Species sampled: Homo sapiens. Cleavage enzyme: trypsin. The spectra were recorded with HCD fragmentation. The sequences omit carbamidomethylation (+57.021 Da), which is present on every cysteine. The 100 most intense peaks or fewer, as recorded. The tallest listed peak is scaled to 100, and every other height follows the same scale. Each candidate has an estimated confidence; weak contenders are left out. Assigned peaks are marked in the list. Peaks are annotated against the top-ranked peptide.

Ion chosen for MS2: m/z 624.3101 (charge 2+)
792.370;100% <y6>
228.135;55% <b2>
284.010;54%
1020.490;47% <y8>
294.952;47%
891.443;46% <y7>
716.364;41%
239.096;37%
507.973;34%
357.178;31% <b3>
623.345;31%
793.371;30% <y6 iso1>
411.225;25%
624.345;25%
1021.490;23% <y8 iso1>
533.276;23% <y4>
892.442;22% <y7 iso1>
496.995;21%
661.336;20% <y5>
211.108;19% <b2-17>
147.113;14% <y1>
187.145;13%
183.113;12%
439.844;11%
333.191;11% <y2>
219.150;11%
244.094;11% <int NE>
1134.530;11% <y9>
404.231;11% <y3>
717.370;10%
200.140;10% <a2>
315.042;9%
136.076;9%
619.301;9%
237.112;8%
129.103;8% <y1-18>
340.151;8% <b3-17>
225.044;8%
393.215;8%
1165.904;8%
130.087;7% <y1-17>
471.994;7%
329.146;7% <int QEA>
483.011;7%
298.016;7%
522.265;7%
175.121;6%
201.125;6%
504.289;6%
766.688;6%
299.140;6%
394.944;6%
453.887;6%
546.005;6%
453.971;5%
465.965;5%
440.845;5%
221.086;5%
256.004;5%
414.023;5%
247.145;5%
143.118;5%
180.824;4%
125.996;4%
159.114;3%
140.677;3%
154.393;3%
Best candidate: LNEVMQEAWK - near certain, 99%
PTMs: none
Mass error: +3.2 ppm
Matched intensity: 48%
Backbone bonds with an ion: 9 of 9
Protein match: MAP kinase-activated protein kinase 5 (MAPKAPK5, Q8IW41)
Species: Homo sapiens
Residues the ladder does not order: none